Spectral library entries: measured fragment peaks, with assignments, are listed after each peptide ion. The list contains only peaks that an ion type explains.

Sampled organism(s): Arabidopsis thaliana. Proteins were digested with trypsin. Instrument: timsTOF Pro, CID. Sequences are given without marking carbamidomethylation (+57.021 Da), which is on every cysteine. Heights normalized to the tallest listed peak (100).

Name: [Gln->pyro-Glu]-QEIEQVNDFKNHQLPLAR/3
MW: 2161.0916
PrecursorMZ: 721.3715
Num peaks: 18
474.776 5 y8 2+
483.218 5 b4
538.823 3 y9 2+
569.379 5 y5
611.279 8 b5
697.446 6 y6
710.337 4 b6
726.903 12 y12 2+
834.502 4 y7
840.459 3 y14 2+
1223.719 8 y10
1338.749 12 y11
1452.767 12 y12
1551.872 24 y13
1661.922 19 y14-H2O
1790.943 18 y15-H2O
1808.953 15 y15
2162.127 100 precursor
Confidence: very strong